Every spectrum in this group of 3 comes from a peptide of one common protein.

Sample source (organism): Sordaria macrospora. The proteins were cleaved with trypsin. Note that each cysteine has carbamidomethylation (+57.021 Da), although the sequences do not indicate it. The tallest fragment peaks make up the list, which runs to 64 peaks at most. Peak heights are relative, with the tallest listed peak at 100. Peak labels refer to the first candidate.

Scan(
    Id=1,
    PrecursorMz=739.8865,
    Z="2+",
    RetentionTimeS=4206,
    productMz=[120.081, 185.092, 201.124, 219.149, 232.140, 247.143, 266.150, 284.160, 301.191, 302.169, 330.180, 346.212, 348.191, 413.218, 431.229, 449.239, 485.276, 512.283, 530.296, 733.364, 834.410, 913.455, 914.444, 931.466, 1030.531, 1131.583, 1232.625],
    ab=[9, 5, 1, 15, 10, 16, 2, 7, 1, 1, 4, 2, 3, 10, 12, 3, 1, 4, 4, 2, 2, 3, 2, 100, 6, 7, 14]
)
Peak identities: y2 232.14, y6 733.36, y7 834.41, y8 931.47, y9 1030.53, y10 1131.58, y11 1232.63, b2 247.14, b3 348.19, b4 449.24, y8-H2O 913.46, y8-NH3 914.44, b3-H2O 330.18, b4-H2O 431.23, b5-H2O 530.30, a2 219.15, internal VT 201.12, internal VTT-H2O 284.16, internal VTT 302.17, imm F 120.08
Peptide matches:
#1 FVTTVPTSWLDGR: secure, 99%

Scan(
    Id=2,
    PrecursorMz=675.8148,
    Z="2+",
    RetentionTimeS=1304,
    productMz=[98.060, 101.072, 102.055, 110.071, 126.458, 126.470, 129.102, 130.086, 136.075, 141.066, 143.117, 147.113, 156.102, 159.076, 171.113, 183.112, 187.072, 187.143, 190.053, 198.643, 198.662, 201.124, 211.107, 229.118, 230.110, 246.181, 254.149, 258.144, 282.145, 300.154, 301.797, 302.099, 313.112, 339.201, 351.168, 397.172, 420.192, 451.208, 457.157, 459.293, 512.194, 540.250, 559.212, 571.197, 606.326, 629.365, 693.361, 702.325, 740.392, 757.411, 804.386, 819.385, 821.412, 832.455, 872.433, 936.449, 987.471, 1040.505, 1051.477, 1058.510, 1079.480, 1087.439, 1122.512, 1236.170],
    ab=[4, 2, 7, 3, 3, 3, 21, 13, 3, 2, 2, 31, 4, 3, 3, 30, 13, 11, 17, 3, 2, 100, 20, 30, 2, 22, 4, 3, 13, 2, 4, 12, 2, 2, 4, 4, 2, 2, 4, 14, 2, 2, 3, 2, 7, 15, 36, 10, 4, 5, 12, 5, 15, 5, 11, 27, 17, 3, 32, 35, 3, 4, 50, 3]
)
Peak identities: y1 147.11, y2 246.18, y4 459.29, y5 606.33, y6 693.36, y7 821.41, y8 936.45, y9 1051.48, y10 1122.51, b2 229.12, b3 300.15, y1-H2O 129.10, y1-NH3 130.09, y6-CH4SO 629.37, y7-NH3 804.39, y9-CH4SO 987.47, y10-CH4SO 1058.51, b2-H2O 211.11, b3-H2O 282.15, b4-H2O 397.17, b5-H2O 512.19, b10-H2O 1087.44, a1 102.06, a2 201.12, internal VA-CO 143.12, internal AD-CO 159.08, internal VA 171.11, internal AD 187.07, internal ADD 302.10, imm Q 101.07
Peptide matches:
#1 EVADDQSM(ox)NVVK: secure, 99%

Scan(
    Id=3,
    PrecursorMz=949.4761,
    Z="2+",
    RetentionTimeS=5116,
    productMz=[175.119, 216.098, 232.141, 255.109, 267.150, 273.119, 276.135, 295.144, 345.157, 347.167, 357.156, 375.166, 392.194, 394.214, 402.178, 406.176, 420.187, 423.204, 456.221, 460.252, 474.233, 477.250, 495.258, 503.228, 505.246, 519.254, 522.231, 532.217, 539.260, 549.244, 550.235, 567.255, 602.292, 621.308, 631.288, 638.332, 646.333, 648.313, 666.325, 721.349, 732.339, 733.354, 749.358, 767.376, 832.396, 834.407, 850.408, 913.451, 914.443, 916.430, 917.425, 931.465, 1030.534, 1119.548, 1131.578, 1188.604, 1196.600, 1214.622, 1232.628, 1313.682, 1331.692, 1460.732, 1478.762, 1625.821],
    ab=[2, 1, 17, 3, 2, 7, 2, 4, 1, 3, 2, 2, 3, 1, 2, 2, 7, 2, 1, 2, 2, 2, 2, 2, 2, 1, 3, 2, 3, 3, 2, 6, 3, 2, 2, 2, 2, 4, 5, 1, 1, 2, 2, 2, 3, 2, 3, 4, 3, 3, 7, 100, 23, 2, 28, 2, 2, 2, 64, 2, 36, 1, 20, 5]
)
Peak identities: y1 175.12, y2 232.14, y3 347.17, y4 460.25, y5 646.33, y6 733.35, y7 834.41, y8 931.47, y9 1030.53, y10 1131.58, y11 1232.63, y12 1331.69, y13 1478.76, y14 1625.82, b3 273.12, b4 420.19, b5 567.26, b6 666.33, b7 767.38, y8-H2O 913.45, y8-NH3 914.44, y11-H2O 1214.62, y12-H2O 1313.68, b3-H2O 255.11, b4-H2O 402.18, b5-H2O 549.24, b5-NH3 550.24, b6-H2O 648.31, b7-H2O 749.36, b8-H2O 850.41, a4 392.19, a5 539.26, a6 638.33, internal SQ 216.10, internal FF-CO 267.15, internal QF 276.14, internal FF 295.14, internal TSW-H2O 357.16, internal TSW 375.17, internal FFV 394.21, internal QFF 423.20, internal FFVT 495.26
Peptide matches:
#1 GSQFFVTTVPTSWLDGR: secure, 99%

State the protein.
Peptidyl-prolyl cis-trans isomerase (SMACR_01404, A0A8S8ZUD7).

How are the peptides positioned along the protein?
GSQFFVTTVPTSWLDGR (164-180), FVTTVPTSWLDGR (168-180), EVADDQSMNVVK (186-197).

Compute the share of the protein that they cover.
13% coverage, from 29 of 223 residues.